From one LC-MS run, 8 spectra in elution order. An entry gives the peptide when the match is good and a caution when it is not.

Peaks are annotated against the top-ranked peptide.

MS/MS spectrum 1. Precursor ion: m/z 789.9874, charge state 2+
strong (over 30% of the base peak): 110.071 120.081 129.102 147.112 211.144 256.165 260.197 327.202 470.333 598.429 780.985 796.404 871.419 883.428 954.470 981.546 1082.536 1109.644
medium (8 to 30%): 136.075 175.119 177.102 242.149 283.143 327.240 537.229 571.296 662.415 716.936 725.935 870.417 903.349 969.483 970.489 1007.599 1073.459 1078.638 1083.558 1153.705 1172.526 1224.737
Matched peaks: y1 = 147.112; y2 = 260.197; y4 = 470.333; y5 = 598.429; y11 = 1153.705; y12 = 1224.737; y13²⁺ = 662.415; b3 = 256.165; b11 = 981.546; b12 = 1109.644; b15²⁺ = 716.936; a2 = 129.102; p-H2O²⁺ = 780.985; int PI = 211.144; int GVVA = 327.202
Candidates:
#1 VGVVAGGGRIDKPILK	fairly high, 90%
Precursor error: -0.9 ppm
Intensity explained: 48%

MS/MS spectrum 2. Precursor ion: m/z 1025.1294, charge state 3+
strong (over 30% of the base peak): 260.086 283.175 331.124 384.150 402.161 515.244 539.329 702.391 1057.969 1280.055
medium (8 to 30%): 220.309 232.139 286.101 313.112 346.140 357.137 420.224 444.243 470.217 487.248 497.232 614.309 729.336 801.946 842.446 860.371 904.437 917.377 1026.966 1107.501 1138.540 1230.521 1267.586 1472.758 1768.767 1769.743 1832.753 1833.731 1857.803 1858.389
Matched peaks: y2 = 232.139; y5 = 539.329; y6 = 702.391; y8 = 904.437; y10 = 1138.540; y11 = 1267.586; y15 = 1832.753; y18²⁺ = 1057.969; y19²⁺ = 1107.501; y21²⁺ = 1230.521; y22²⁺ = 1280.055; b3 = 260.086; b4 = 331.124; b5 = 402.161; b6 = 515.244; b7 = 614.309; b8 = 729.336; b9 = 860.371; b4-H2O = 313.112; b5-H2O = 384.150; b6-H2O = 497.232; a6 = 487.248; int PGK = 283.175; int VDM = 346.140
Candidates:
#1 SGDAAIVDMVPGKPM[Oxidation]C[Cysteinyl]VESFSDYPPLGR	fairly high, 85%
Precursor error: -1.2 ppm
Intensity explained: 77%

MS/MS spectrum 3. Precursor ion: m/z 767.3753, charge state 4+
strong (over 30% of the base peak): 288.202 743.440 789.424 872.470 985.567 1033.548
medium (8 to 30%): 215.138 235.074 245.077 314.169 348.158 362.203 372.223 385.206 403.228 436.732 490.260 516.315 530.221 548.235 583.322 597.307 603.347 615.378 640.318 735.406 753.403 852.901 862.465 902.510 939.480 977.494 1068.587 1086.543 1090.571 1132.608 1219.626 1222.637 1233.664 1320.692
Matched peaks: y5 = 640.318; y6 = 753.403; y7 = 939.480; y8 = 1086.543; b15²⁺ = 852.901
Candidates:
#1 FKEDDTRGILTPSDEFQFWIEQAHR via the M+1 peak	low, 60%

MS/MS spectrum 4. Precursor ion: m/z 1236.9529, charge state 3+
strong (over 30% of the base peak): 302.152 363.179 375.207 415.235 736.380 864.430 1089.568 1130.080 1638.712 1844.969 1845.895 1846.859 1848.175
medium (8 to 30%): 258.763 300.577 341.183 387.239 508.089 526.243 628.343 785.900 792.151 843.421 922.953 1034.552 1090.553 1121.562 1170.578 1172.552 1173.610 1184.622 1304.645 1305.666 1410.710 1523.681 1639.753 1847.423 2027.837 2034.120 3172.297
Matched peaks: y3 = 363.179; y4 = 526.243; y6 = 736.380; y7 = 864.430; y15 = 1638.712; b8 = 843.421; b11 = 1184.622; b15²⁺ = 785.900; b22²⁺ = 1121.562; b4-H2O = 341.183
Candidates:
#1 GLTSIQNEKNVTGLDLLSSVDGGTSDEIQPLYMGR via the M+1 peak	fairly high, 90%
Intensity explained: 26%

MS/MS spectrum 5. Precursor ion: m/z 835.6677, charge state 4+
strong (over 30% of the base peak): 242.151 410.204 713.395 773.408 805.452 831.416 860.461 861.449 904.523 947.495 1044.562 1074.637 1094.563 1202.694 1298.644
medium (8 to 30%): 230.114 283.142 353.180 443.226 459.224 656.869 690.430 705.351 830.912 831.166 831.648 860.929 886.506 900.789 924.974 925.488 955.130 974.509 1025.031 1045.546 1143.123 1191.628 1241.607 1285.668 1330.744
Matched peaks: y7 = 773.408; y8 = 886.506; y10 = 1044.562; y11 = 1191.628; y16²⁺ = 860.929; y17²⁺ = 924.974; y18²⁺ = 974.509; y19²⁺ = 1025.031; y24³⁺ = 900.789; y25³⁺ = 955.130; b2 = 230.114; b4-NH3 = 459.224; p-H2O⁴⁺ = 830.912; p-NH3⁴⁺ = 831.166; int VFY = 410.204; p-NH3⁴⁺ 13C = 831.416
Candidates:
#1 QTVFYMEDYLTVKTGEEIFGTIGMRPNAK via the M+1 peak	fairly high, 90%
Intensity explained: 34%

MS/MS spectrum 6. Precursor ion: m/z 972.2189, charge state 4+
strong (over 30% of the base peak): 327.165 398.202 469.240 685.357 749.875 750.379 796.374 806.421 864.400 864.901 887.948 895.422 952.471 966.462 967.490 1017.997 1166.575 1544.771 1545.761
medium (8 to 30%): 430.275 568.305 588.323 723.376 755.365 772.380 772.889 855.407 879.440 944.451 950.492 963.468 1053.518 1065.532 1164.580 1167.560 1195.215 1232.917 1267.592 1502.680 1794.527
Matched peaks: y4 = 430.275; y12²⁺ = 685.357; y13²⁺ = 749.875; y14²⁺ = 806.421; y15²⁺ = 887.948; y16²⁺ = 952.471; y17²⁺ = 1017.997; y18²⁺ = 1053.518; y15-NH3²⁺ = 879.440; y22-H2O²⁺ = 1267.592; y13²⁺ 13C = 750.379
Candidates:
#1 SVLGGDCLLKFSLDVCEAMEYLEGNNFVHRDLAAR via the M+1 peak	low, 60%

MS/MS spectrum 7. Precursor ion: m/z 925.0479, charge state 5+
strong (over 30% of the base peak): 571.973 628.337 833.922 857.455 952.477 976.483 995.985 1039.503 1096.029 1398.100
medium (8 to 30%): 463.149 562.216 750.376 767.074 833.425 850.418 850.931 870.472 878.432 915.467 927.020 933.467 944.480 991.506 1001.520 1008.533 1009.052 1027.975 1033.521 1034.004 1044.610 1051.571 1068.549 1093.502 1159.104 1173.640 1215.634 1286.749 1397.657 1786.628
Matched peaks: y9 = 1051.571; y16²⁺ = 857.455; y16³⁺ = 571.973; b16²⁺ = 1027.975; b17²⁺ = 1093.502
Candidates:
#1 FERFDREDDLIIEFDNMFSSATDIPPSPGNIPTTHPLMVR via the M+1 peak	low, 60%

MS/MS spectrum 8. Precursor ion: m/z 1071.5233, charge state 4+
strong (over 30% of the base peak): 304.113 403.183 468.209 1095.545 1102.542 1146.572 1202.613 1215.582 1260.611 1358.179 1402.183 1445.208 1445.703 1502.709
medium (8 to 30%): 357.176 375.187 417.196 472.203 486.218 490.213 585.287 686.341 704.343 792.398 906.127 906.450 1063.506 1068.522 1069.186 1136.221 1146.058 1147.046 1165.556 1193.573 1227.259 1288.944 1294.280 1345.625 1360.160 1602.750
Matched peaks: y7 = 792.398; y9 = 1068.522; y10 = 1215.582; y19²⁺ = 1095.545; y20²⁺ = 1146.058; y21²⁺ = 1202.613; y24²⁺ = 1358.179; y26²⁺ = 1445.208; y27²⁺ = 1502.709; y30³⁺ = 1102.542; y33³⁺ = 1193.573; y34³⁺ = 1227.259; b3 = 304.113; b4 = 403.183; b5 = 490.213; b7 = 704.343; b12 = 1165.556; b5-H2O = 472.203; b6-H2O = 585.287; b7-H2O = 686.341; b13-H2O = 1260.611; a4 = 375.187; int TSLD = 417.196; y26²⁺ 13C = 1445.703
Candidates:
#1 SSEVSLTSSVTSLDSSPVDLTPRPGSHTIEFFEMCANLIK via the M+1 peak	fairly high, 90%
Intensity explained: 67%

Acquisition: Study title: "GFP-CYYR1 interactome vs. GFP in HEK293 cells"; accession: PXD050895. Taxonomy: Homo sapiens. Recorded for this sample: strain: HEK293; material: cell lysate; extract: GFP-Trap affinity pull-down. enzyme=trypsin. MS/MS on Q Exactive HF-X, fragmentation by HCD.